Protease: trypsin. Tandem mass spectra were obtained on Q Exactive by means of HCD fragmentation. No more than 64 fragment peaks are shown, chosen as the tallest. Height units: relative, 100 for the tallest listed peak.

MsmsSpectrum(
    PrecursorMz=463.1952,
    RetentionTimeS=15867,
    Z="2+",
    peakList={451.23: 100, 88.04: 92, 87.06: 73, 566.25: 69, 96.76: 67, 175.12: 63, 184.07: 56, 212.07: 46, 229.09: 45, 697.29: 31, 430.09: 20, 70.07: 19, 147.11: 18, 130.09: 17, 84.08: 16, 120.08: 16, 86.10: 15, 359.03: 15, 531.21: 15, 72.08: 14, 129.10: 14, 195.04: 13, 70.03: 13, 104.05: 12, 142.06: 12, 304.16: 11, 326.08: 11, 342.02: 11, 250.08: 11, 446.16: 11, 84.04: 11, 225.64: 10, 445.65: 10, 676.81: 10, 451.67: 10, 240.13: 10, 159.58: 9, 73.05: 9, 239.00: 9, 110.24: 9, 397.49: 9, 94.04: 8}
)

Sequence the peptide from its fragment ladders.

The precursor at m/z 463.1952 with charge 2+ has a neutral mass of 924.376 Da.

y ladder, read from the C-terminal end, beginning with water plus a proton (19.018):
y1 175.12: +156.10 = R
y2 304.16: +129.04 = E
y3 451.23: +147.07 = F
y4 566.25: +115.02 = D
y5 697.29: +131.04 = M
Gap from the last y ion to MH+: 228.09 = perhaps D + L/I, or E + V, or M + P, or N + N (order unknown)

These singly charged ions give only part of the sequence: {228.09}MDFER.

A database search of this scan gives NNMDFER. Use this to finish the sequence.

Gap 228.09 -> NN (228.086)
Its calculated mass is 924.376 Da, and the precursor gives 924.376.

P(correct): 99%
Ion assignments:
y1+ 175.12
y2+ 304.16
y3+ 451.23
y4+ 566.25
y5+ 697.29
b2+ 229.09
b2-NH3+ 212.07
a1+ 87.06
Imm-E-H2O 84.04
Imm-D 88.04
Imm-M 104.05
Imm-F 120.08